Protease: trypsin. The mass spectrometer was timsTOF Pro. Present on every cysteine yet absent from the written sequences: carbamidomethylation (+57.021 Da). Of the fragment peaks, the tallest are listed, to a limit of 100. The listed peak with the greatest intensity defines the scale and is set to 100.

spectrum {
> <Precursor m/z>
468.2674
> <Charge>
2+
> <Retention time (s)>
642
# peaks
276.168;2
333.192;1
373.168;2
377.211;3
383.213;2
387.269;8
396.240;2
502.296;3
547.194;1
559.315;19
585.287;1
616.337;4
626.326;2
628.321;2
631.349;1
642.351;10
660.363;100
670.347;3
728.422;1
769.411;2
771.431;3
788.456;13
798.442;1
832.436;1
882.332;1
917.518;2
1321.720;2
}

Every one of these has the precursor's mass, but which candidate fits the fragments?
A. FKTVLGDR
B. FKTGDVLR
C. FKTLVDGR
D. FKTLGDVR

FKTGDVLR (B). b and y ions matched in the spectrum: 5 for A, 7 for B, 5 for C and 5 for D.

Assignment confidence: almost certain, 99%
Assignments: 387.269: y3 +VLR; 502.296: y4 +D; 559.315: y5 +G; 660.363: y6 +T; 788.456: y7 +K; 276.168: b2 +FK; 377.211: b3 +T; 642.351: y6-H2O; 771.431: y7-NH3; 373.168: internal TGDV